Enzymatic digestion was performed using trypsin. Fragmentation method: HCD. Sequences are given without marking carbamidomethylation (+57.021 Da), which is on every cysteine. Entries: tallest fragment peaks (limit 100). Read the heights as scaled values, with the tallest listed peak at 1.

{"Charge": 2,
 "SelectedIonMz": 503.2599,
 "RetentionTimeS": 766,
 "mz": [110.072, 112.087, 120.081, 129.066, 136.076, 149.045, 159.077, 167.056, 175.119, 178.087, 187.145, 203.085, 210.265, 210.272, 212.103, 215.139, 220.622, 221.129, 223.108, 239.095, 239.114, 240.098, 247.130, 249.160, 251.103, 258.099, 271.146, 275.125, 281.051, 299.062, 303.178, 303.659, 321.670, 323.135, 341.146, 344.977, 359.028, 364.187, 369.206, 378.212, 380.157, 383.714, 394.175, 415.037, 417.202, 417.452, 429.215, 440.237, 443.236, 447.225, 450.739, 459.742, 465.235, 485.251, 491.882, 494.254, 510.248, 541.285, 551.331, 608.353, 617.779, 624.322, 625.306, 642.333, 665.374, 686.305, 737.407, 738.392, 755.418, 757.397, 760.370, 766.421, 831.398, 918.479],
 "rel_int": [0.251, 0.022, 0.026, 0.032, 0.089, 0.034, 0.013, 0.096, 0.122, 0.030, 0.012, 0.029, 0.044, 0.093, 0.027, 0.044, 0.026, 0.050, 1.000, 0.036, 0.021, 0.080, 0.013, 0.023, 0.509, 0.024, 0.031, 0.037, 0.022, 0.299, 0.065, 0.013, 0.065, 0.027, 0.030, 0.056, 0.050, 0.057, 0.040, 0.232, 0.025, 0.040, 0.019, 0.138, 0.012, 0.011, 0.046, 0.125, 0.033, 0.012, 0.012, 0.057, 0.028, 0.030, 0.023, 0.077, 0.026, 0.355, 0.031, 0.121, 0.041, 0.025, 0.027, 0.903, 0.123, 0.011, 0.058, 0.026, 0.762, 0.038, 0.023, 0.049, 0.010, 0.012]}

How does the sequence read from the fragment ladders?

With a charge of 2+, the precursor at m/z 503.2599 amounts to 1004.505 Da as a neutral molecule.

For the y series, read from the C-terminus and start from water plus a proton (19.018):
y1 175.119: +156.101 = R
y2 303.178: +128.059 = Q
y3 440.237: +137.059 = H
y4 541.285: +101.048 = T
y5 642.333: +101.048 = T
y6 755.418: +113.085 = L/I
y7 918.479: +163.061 = Y
Remaining mass between the last y ion and MH+: 87.03 = S

b ladder from the N-terminus, baseline proton = 1.007:
b2 251.103: +250.096 = a mass that would fit S + Y
b3 364.187: +113.084 = L/I
b4 465.235: +101.048 = T
b? 831.398: +366.163 = an unread stretch
From the last b ion to the whole peptide (MH+, less water): 156.10 = R

Peptide matched to the spectrum: SYLTTHQR, computed mass 1004.504 Da. The mass differences alone cannot distinguish L from I.

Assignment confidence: very strong
Explained peaks: immonium H 110.07, immonium R-17 112.09, immonium Y 136.08, y(1) 175.12, internal LT-28 187.15, internal LT 215.14, a(2) 223.11, internal TH 239.11, b(2) 251.10, y(4)^2 271.15, y(2) 303.18, y(5)^2 321.67, b(3) 364.19, y(6)-18^2 369.21, y(6)^2 378.21, y(3) 440.24, b(4)-18 447.23, y(7)-18^2 450.74, y(7)^2 459.74, b(4) 465.24, prec-18^2 494.25, y(4) 541.29, y(5)-18 624.32, y(5)-17 625.31, y(5) 642.33, y(6)-18 737.41, y(6)-17 738.39, y(6) 755.42, b(7) 831.40, y(7) 918.48